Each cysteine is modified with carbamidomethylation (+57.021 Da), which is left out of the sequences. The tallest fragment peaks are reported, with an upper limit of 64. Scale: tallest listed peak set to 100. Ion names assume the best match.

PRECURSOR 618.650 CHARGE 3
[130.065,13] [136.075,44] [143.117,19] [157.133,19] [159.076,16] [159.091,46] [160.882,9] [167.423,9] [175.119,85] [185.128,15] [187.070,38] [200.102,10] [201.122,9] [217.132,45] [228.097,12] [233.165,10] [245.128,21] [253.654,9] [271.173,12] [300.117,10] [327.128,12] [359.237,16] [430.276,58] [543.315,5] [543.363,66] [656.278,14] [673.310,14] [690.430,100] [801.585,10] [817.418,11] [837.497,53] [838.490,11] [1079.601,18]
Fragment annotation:
175.119,y1 +R
359.237,y3 +AL
430.276,y4 +A
543.363,y5 +I
690.430,y6 +F
837.497,y7 +F
1079.601,y9 +NQ
187.070,b2 +AD
271.173,y2-NH3
327.128,b4-H2O
159.076,a2
157.133,internal IA-CO
185.128,internal IA
217.132,internal PF-CO
245.128,internal PF
673.310,internal PFWNQ
159.091,imm. W
ID: ADGTPFWNQFFIAALR, 99%
Mods: none
Formula: C89H124N22O22
Theoretical neutral mass: 1852.9261 Da
Intensity explained: 76%
Backbone bonds with an ion: 8 of 15
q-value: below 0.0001
Protein match: PAS domain-containing protein (PHATRDRAFT_15977, B7GAN3)
Precursor neutral mass: 1852.928 Da
Order taken from the database: A1-D2, G3-W7, N8-Q9, A14-L15

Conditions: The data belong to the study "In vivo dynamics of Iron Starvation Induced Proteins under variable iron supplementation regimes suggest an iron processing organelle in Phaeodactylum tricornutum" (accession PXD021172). The biological source of the sample is Phaeodactylum tricornutum. Sample details: material: cells. Enzyme: trypsin. Which instrument? Q Exactive Plus.